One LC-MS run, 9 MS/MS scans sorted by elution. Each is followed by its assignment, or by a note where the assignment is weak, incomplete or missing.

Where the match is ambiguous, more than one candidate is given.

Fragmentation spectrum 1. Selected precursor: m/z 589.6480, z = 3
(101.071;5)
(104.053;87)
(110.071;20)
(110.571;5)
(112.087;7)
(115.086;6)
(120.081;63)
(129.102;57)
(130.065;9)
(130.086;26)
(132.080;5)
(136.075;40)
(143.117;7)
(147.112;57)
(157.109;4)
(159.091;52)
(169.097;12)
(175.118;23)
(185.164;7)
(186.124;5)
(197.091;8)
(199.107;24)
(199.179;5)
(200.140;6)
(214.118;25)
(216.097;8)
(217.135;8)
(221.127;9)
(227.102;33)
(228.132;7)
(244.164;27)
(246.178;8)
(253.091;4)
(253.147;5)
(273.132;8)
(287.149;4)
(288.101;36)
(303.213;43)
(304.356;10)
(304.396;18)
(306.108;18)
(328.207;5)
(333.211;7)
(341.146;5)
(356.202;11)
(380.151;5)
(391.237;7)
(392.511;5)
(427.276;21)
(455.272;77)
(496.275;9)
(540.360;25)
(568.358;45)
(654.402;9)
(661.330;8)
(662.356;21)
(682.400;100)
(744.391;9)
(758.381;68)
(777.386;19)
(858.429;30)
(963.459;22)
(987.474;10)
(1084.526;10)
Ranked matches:
1. RQAVINPENTFYSVK with an M+1 precursor (0.99)
Molecular formula: C79H124N22O24
Share of listed intensity explained: 47%
Bonds covered: 11 of 14
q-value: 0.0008
Assigned peaks: 101.071: immonium Q | 112.087: immonium R-NH3 | 120.081: immonium F | 129.102: y1-H2O | 130.086: y1-NH3 | 136.075: immonium Y | 147.112: y1 | 246.178: y2 | 328.207: a3 | 333.211: y3 | 341.146: int NPE | 356.202: b3 | 427.276: a4 | 455.272: b4 | 496.275: y4 | 540.360: a5 | 568.358: b5 | 654.402: a6 | 682.400: b6 | 744.391: y6 | 858.429: y7 | 987.474: y8 | 1084.526: y9

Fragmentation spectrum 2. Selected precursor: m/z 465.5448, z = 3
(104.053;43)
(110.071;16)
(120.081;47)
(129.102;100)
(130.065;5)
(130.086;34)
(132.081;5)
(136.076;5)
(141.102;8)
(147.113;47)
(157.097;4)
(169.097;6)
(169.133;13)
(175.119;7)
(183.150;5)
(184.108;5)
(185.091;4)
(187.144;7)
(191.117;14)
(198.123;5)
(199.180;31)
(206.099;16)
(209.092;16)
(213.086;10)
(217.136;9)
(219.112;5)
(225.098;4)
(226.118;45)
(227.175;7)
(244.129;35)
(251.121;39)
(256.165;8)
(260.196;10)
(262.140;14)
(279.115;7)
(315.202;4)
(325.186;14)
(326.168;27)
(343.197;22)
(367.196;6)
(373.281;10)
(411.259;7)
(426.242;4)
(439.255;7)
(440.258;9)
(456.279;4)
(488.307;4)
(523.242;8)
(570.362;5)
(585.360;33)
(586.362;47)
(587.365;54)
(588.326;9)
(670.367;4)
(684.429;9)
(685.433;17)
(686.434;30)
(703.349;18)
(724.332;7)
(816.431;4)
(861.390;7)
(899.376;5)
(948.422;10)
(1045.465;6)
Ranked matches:
1. MFAPSHWM(diox)LDK (0.50)
2. MFAPSHW(diox)MLDK (0.35)
The doubt is over which residue is modified.
Assigned peaks, assuming the first: 104.053: immonium M | 110.071: immonium H | 120.081: immonium F | 129.102: y1-H2O | 130.086: y1-NH3 | 147.113: y1 | 244.129: y2-H2O | 251.121: a2 | 262.140: y2 | 279.115: b2 | 523.242: y8 2+ | 724.332: y5 | 861.390: y6 | 948.422: y7 | 1045.465: y8

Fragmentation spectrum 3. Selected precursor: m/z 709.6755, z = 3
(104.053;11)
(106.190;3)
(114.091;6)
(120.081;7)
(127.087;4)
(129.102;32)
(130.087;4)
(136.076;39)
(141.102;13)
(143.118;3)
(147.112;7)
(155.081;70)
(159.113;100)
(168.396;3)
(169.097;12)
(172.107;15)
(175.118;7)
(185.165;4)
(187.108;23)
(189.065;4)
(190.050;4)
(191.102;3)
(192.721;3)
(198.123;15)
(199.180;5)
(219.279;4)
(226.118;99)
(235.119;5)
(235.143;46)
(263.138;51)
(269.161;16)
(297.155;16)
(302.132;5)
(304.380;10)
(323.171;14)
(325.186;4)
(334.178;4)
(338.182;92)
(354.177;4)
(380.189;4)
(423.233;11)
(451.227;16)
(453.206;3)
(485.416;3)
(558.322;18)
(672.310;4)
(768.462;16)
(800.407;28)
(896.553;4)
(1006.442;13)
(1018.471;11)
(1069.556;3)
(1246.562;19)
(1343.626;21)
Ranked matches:
1. VYAPGAPGAPPMSMPHLDYR (0.90)
Molecular formula: C96H143N25O26S2
Share of listed intensity explained: 52%
Bonds covered: 9 of 19
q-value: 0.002
Assigned peaks: 104.053: immonium M | 136.076: immonium Y | 175.118: y1 | 226.118: int APG | 235.143: a2 | 263.138: b2 | 297.155: int APGA | 323.171: int PGAP | 334.178: b3 | 338.182: y2 | 380.189: int PGAPG | 451.227: int PGAPGA | 453.206: y3 | 672.310: y11 2+ | 800.407: y6 | 1018.471: y8 | 1246.562: y10 | 1343.626: y11

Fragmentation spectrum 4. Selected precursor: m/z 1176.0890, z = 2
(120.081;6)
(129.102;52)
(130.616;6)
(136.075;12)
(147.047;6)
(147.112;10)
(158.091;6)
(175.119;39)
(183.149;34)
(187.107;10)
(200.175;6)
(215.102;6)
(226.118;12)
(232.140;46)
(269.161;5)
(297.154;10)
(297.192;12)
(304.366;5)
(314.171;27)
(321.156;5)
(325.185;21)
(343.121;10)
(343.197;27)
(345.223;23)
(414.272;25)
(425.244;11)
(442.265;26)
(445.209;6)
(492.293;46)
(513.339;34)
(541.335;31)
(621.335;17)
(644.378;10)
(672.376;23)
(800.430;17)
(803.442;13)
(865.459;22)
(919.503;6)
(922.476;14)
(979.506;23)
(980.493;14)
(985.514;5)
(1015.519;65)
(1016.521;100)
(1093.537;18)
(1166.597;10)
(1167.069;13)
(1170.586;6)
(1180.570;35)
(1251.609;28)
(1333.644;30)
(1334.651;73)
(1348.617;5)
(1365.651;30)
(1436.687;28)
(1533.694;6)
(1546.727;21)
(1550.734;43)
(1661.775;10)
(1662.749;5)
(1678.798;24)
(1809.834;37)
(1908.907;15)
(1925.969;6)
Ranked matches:
1. KVDVVMQNANASNGGPFEFLGR with an M+1 precursor (0.99)
Molecular formula: C102H160N30O32S
Share of listed intensity explained: 61%
Bonds covered: 18 of 21
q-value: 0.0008
Assigned peaks: 120.081: immonium F | 158.091: y1-NH3 | 175.119: y1 | 187.107: int VD-CO | 200.175: a2 | 215.102: int VD | 232.140: y2 | 314.171: int VDV | 325.185: b3-H2O | 343.197: b3 | 345.223: y3 | 414.272: a4 | 425.244: b4-NH3 | 442.265: b4 | 445.209: int DVVM | 492.293: y4 | 513.339: a5 | 541.335: b5 | 621.335: y5 | 644.378: a6 | 672.376: b6 | 800.430: b7 | 865.459: y7 | 922.476: y8 | 979.506: y9 | 985.514: b9 | 1093.537: y10 | 1167.069: parent-NH3 2+ | 1170.586: b11 | 1180.570: y11 | 1251.609: y12 | 1348.617: y13-NH3 | 1365.651: y13 | 1436.687: y14 | 1533.694: y15-NH3 | 1550.734: y15 | 1661.775: y16-NH3 | 1678.798: y16 | 1809.834: y17 | 1908.907: y18

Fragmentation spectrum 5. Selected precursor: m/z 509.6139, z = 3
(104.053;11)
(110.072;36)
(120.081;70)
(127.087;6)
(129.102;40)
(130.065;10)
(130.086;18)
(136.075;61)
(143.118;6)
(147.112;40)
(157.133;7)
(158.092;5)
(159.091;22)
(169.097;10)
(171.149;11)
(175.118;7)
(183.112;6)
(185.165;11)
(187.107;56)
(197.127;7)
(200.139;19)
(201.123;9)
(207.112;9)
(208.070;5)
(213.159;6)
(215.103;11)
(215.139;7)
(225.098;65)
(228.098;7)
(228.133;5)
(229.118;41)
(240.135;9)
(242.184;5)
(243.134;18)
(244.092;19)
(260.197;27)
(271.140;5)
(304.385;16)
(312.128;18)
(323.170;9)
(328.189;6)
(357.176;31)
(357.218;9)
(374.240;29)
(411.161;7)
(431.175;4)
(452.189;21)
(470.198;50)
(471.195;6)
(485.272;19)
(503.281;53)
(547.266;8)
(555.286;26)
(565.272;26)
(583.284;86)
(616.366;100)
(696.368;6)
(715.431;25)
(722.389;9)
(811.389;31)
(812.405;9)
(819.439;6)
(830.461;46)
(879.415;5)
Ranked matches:
1. SHSTGILDVLENLK with an M+1 precursor (0.99)
Molecular formula: C66H112N18O23
Share of listed intensity explained: 74%
Bonds covered: 11 of 13
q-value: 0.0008
Assigned peaks: 110.072: immonium H | 129.102: y1-H2O | 130.086: y1-NH3 | 147.112: y1 | 185.165: int VL-CO | 187.107: int DV-CO | 200.139: int NL-CO | 201.123: int LD-CO | 213.159: int VL | 215.103: int DV | 215.139: int LE-CO | 225.098: b2 | 228.133: int NL | 229.118: int LD | 242.184: y2-H2O | 243.134: int LE | 244.092: int EN | 260.197: y2 | 312.128: b3 | 328.189: int LDV | 357.176: int LEN | 357.218: y3-NH3 | 374.240: y3 | 452.189: b5-H2O | 470.198: b5 | 485.272: y4-H2O | 503.281: y4 | 555.286: a6 | 565.272: b6-H2O | 583.284: b6 | 616.366: y5 | 696.368: b7 | 715.431: y6 | 811.389: b8 | 830.461: y7

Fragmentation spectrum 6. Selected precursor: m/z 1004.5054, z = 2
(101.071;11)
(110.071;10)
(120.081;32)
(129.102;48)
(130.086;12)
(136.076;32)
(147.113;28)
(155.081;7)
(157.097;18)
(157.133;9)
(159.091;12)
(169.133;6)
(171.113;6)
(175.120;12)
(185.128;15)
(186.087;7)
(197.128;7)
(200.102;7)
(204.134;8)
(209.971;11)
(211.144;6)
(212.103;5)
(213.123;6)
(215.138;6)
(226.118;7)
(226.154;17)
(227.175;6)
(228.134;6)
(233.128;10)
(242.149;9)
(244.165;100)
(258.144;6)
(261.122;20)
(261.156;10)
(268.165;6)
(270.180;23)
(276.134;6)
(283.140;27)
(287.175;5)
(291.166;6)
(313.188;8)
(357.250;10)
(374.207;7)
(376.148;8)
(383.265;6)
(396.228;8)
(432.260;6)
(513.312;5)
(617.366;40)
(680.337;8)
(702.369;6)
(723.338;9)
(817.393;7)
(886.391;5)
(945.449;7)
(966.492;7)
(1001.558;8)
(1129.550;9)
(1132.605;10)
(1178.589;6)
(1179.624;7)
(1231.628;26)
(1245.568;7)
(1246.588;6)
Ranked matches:
1. LAAGFGM(ox)VLYAYDPYIPK with an M+3 precursor (0.90)
Molecular formula: C97H141N19O25S
Share of listed intensity explained: 49%
Bonds covered: 8 of 17
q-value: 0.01
Assigned peaks: 120.081: immonium F | 129.102: y1-H2O | 130.086: y1-NH3 | 136.076: immonium Y | 147.113: y1 | 157.133: a2 | 185.128: b2 | 200.102: int AAG | 226.154: y2-H2O | 244.165: y2 | 276.134: int AGF | 313.188: b4 | 357.250: y3 | 374.207: int PYI | 376.148: int YDP | 617.366: y5 | 966.492: y8 | 1129.550: y9

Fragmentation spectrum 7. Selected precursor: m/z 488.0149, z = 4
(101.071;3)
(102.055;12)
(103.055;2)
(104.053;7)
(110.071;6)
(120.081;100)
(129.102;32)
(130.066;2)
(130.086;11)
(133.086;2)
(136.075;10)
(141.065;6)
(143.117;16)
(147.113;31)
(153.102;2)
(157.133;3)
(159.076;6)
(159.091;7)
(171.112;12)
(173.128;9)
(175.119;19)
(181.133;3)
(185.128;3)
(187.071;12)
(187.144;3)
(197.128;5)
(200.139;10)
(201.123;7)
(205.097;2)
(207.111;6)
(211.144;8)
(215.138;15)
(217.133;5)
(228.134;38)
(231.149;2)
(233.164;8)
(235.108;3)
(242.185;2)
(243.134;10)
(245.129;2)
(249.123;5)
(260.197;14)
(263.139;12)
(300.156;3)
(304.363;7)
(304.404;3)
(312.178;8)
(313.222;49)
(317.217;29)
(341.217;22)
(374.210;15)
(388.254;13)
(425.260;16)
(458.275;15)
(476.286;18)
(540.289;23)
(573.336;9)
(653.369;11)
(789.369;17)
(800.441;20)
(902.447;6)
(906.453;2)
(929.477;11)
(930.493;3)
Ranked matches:
1. KLFSPFGEIEFIDLHR with an M+1 precursor (0.99)
Molecular formula: C93H138N22O24
Share of listed intensity explained: 35%
Bonds covered: 10 of 15
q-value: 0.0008
Assigned peaks: 102.055: immonium E | 110.071: immonium H | 120.081: immonium F | 175.119: y1 | 242.185: b2 | 300.156: int GEI | 312.178: y2 | 425.260: y3 | 458.275: b4-H2O | 476.286: b4 | 540.289: y4 | 573.336: b5 | 653.369: y5 | 800.441: y6 | 929.477: y7

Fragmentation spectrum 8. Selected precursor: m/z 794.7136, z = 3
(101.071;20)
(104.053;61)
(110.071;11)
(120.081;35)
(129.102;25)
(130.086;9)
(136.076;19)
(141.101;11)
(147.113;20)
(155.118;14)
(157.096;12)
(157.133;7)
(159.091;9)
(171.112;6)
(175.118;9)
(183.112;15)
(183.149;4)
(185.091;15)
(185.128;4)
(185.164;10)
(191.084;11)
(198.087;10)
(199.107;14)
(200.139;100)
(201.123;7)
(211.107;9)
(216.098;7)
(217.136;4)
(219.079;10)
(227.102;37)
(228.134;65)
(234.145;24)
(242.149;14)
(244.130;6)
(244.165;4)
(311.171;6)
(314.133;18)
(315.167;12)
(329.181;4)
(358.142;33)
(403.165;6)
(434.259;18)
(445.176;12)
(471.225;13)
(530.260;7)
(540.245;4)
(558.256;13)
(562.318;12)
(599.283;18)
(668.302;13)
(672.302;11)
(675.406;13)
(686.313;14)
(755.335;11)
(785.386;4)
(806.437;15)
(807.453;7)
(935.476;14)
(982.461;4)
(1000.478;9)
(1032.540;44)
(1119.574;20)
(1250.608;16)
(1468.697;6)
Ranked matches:
1. NISPEMLQSMMSPEMLQSISK with an M+1 precursor (0.99)
Molecular formula: C99H169N25O34S4
Share of listed intensity explained: 79%
Bonds covered: 16 of 20
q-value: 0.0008
Assigned peaks: 101.071: immonium Q | 104.053: immonium M | 129.102: y1-H2O | 130.086: y1-NH3 | 147.113: y1 | 157.096: int SP-CO | 183.112: int IS-H2O | 185.091: int SP | 191.084: int SM-CO | 198.087: int QS-H2O | 199.107: int PE-CO | 200.139: a2 | 201.123: int IS | 211.107: b2-NH3 | 216.098: int QS | 219.079: int SM | 227.102: int PE | 228.134: b2 | 234.145: y2 | 242.149: int LQ | 311.171: int LQS-H2O | 314.133: int SPE | 315.167: b3 | 329.181: int LQS | 358.142: int PEM | 434.259: y4 | 445.176: int SPEM | 471.225: int PEML | 562.318: y5 | 599.283: int PEMLQ | 672.302: b6 | 675.406: y6 | 686.313: int PEMLQS | 785.386: b7 | 806.437: y7 | 935.476: y8 | 982.461: b9-H2O | 1000.478: b9 | 1032.540: y9 | 1119.574: y10 | 1250.608: y11 | 1468.697: y13

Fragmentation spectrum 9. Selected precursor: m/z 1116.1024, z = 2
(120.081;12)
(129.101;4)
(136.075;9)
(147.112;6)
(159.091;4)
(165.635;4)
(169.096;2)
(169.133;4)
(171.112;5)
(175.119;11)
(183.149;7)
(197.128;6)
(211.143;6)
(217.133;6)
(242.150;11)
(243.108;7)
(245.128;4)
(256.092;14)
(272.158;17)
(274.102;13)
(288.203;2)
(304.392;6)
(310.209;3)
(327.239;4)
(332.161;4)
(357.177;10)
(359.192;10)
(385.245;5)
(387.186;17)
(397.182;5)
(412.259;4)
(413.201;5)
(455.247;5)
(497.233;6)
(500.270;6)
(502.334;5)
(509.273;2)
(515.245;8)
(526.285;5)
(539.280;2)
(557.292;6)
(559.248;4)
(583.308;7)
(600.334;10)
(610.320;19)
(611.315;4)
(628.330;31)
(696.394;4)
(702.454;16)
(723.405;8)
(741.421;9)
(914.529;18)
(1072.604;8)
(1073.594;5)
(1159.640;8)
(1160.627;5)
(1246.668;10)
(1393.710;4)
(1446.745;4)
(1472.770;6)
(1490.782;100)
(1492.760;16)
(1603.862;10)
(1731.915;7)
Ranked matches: unidentified

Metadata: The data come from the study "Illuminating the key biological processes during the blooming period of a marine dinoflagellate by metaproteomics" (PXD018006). Taxon: Prorocentrum donghaiense. Metaproteomic comparison of field-collected cells of the bloom-forming marine dinoflagellate Prorocentrum donghaiense at non-bloom, mid-bloom and late-bloom stages, asking how high biomass growth is sustained under low CO2 and inorganic nutrients. The deposited runs appear to be high-pH fractions of peptide samples. Recorded for this sample: material: cells (field phytoplankton); setting: coastal sea, dinoflagellate bloom area; extract: tryptic peptides, high-pH reversed-phase fraction. The digesting enzyme was trypsin. Spectra were acquired by HCD fragmentation; the instrument was Q Exactive HF.